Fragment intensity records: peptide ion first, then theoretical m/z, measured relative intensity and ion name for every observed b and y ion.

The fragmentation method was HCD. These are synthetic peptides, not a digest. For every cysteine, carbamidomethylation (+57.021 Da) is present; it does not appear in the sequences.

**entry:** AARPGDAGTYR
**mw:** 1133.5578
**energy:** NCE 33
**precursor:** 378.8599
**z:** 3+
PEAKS
143.081 (6) b2;
175.119 (33) y1;
220.119 (2) y3^2;
227.132 (1) b5^2;
284.646 (3) b6^2;
299.183 (20) b3;
320.164 (2) b7^2;
338.182 (42) y2;
418.698 (3) y8^2;
439.230 (23) y3;
453.257 (9) b5;
496.251 (54) y4;
496.749 (14) y9^2;
532.268 (27) y10^2;
567.289 (21) y5;
568.284 (100) b6;
639.321 (3) b7;
682.315 (4) y6;
696.342 (5) b8;
739.337 (5) y7;
836.390 (11) y8
//

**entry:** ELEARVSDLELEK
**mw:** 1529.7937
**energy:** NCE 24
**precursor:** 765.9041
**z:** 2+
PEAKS
147.113 (34) y1;
243.134 (9) b2;
276.155 (33) y2;
389.239 (34) y3;
571.788 (11) b10^2;
580.320 (51) y10^2;
631.366 (100) y5;
701.383 (31) y12^2;
900.442 (91) b8;
1013.526 (11) b9;
1142.569 (75) b10;
1255.653 (45) b11;
1384.695 (52) b12
//

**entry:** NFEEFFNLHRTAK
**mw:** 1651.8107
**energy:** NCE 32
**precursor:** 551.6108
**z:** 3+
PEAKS
147.113 (9) y1;
218.150 (3) y2;
262.119 (22) b2;
306.682 (3) y5^2;
319.198 (7) y3;
363.224 (3) y6^2;
391.161 (8) b3;
420.246 (12) y7^2;
475.299 (19) y4;
493.780 (27) y8^2;
567.314 (54) y9^2;
612.358 (32) y5;
631.836 (79) y10^2;
667.272 (1) b5;
696.357 (100) y11^2;
725.442 (12) y6;
769.891 (16) y12^2;
839.485 (17) y7;
986.553 (10) y8;
1133.621 (3) y9
//